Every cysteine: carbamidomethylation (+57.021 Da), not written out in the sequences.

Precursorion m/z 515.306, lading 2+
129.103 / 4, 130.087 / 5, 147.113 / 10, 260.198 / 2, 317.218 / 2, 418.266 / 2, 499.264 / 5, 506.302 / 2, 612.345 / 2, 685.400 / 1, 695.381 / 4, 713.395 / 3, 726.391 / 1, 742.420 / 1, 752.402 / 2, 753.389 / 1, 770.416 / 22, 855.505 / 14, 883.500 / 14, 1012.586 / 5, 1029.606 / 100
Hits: {"RVNELTGIK": "very strong, 99%"}
Chemical formula: C44H80N14O14; Theoretical neutral mass: 1028.5978 Da; Intensity explained: 97%; Bonds covered: 5 of 8; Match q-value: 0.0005; Precursor neutral mass: 1028.597 Da
Explained peaks:
y_1 +K: 147.113
y_2 +I: 260.198
y_3 +G: 317.218
y_4 +T: 418.266
b_4: 499.264
b_5 +L: 612.345
b_6 +T: 713.395
b_7 +G: 770.416
b_8 +I: 883.500
y_1-H2O: 129.103
y_1-NH3: 130.087
b_6-H2O: 695.381
b_7-H2O: 752.402
b_7-NH3: 753.389
a_6: 685.400
a_7: 742.420
a_8: 855.505
precursor-H2O^2: 506.302
precursor: 1029.606

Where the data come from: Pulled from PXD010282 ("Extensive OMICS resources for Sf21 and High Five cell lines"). Species in the dataset: Spodoptera frugiperda and Trichoplusia ni. The sample: strain: High Five; material: cells; extract: tryptic peptides, high pH reversed-phase prefractionated; method: MaxQuant Andromeda peak list, HCD FTMS. Enzyme: trypsin. These are deconvoluted peaks, so an ion of higher charge, the precursor included, can appear at its 1+ m/z.